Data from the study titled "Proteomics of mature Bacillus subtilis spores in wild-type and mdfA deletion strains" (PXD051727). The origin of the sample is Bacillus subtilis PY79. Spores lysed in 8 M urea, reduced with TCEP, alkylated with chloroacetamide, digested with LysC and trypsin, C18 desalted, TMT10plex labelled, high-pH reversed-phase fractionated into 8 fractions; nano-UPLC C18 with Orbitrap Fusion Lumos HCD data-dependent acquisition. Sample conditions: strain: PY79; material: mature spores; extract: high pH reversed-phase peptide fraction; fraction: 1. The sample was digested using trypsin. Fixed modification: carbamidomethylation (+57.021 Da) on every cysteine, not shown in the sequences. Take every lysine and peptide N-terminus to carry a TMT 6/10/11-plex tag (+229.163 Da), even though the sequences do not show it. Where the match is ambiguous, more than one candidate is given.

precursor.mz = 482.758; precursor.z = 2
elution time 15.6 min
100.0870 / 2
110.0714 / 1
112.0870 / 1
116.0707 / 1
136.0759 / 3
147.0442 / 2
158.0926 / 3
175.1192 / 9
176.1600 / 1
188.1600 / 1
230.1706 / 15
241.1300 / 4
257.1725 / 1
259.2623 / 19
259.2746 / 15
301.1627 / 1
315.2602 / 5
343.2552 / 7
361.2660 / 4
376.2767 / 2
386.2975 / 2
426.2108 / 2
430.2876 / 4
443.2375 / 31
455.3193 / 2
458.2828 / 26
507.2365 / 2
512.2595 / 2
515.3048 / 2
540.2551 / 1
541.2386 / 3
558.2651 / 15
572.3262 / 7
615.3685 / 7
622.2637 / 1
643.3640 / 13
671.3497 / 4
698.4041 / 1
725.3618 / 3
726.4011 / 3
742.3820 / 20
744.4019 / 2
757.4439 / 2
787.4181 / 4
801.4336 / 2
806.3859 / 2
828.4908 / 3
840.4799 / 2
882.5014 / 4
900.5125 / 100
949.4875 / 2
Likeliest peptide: LN[+0.9840]GGAM[+15.9949]R 99%
Mods: deamidation on N2 and oxidation on M6
Theoretical neutral mass: 963.5011 Da
Source protein: Glyceraldehyde-3-phosphate dehydrogenase 1 (gapA, P09124)
Protein positions: 227-233
Observed mass: 963.501 Da
Order not fixed by the main ion series: none
Fragment annotation: 443.24 y5-CH4SO+, 458.28 b2+, 230.17 tag ion, 558.27 y6-CH4SO+, 643.36 b5+, 175.12 y1+, 615.37 a5+, 572.33 b4+, 343.26 b1+, 315.26 a1+, 430.29 a2+, 158.09 y1-NH3+, 726.40 b6-CH4SO+, 507.24 y5+, 515.30 b3+, 112.09 imm(R-NH3), 622.26 y6+